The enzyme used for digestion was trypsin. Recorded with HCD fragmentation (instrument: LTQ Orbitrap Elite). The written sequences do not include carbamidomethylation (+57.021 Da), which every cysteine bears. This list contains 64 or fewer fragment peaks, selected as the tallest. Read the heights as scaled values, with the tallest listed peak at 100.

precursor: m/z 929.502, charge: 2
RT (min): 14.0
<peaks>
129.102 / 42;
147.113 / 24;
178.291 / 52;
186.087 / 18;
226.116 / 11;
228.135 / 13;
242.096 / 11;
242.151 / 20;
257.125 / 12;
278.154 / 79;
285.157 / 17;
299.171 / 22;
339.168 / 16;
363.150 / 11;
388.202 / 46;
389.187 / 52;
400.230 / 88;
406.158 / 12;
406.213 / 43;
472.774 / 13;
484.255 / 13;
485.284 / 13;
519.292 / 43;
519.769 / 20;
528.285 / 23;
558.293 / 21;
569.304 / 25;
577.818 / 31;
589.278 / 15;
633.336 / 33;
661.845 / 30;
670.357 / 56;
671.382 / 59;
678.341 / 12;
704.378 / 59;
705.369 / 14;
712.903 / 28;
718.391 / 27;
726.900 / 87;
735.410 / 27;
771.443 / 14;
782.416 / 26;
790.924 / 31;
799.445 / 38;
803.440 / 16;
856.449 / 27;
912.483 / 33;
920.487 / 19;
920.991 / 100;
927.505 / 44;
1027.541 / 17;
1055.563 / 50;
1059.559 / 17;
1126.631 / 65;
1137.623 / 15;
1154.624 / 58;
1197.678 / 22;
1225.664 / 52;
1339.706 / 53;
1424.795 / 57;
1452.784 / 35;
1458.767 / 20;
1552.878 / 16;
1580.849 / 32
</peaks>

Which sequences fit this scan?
{"RKDSAIQQQVANLQMK": 0.99}

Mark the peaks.
y1-H2O 129.102; y1 147.113; int AN 186.087; int QV 228.135; int IQ 242.151; int QQ 257.125; y2 278.154; int VAN 285.157; int QVA 299.171; y3-H2O 388.202; y3-NH3 389.187; b3 400.230; y3 406.213; int QQQV 484.255; y4 519.292; b9-NH3^2+ 519.769; b9^2+ 528.285; b5 558.293; b10-NH3^2+ 569.304; b10^2+ 577.818; y5 633.336; b12-NH3^2+ 661.845; b12^2+ 670.357; b6 671.382; y6 704.378; b13-NH3^2+ 718.391; b13^2+ 726.900; a7 771.443; b7-NH3 782.416; b14^2+ 790.924; b7 799.445; y7 803.440; b15^2+ 856.449; precursor-H2O^2+ 920.487; precursor-NH3^2+ 920.991; b8 927.505; b9 1055.563; y9 1059.559; a10 1126.631; b10 1154.624; b11 1225.664; b12 1339.706; a13 1424.795; b13 1452.784; y13 1458.767; b14 1580.849

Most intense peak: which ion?
m/z 920.991 = precursor-NH3^2+; the whole peptide after loss of ammonia.

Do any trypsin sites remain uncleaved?
2, after R1 and K2.

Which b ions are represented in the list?
b3, b5, b6, b7, b8, b9, b10, b11, b12, b13, b14 and b15.